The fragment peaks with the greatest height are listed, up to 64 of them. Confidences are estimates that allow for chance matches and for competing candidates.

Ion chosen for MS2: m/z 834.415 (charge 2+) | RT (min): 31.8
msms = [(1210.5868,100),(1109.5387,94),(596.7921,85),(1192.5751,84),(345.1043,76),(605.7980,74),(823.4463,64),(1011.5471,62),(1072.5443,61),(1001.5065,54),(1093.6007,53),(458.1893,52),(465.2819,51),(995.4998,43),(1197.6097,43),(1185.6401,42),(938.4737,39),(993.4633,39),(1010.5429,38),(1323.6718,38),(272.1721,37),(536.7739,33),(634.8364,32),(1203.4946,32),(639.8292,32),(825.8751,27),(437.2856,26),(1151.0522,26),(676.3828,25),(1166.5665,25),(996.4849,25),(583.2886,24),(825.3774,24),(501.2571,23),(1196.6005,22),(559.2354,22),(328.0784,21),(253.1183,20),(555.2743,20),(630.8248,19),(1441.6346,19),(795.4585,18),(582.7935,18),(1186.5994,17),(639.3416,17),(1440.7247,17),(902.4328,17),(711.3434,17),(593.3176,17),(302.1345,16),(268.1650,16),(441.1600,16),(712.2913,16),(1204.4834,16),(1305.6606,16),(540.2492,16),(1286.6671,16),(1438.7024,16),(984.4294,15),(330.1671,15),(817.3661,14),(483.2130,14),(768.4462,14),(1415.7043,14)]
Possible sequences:
#1 FTGRPDDLVALTEAY (0.99)
Modifications: none | Molecular formula: C75H114N18O25 | Monoisotopic mass: 1666.8203 Da | Explained intensity: 22% | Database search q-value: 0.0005 | Termini: one end was not made by the enzyme
Assignments: y2 (253.1183), int. TEA (302.1345), y4 (483.2130), b9²⁺ (501.2571), b10²⁺ (536.7739), b11²⁺ (593.3176), b12-H2O²⁺ (634.8364), b8 (902.4328), b9 (1001.5065), b10 (1072.5443), y10 (1109.5387), b11 (1185.6401), b12 (1286.6671), b13 (1415.7043)

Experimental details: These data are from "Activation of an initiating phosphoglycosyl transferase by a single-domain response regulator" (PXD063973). Species sampled: Myxococcus xanthus DK 1622. Experimental condition: strain: DK1622 background; material: cells. Proteins were digested with trypsin. The instrument was Orbitrap Exploris 480, and the fragmentation method was HCD.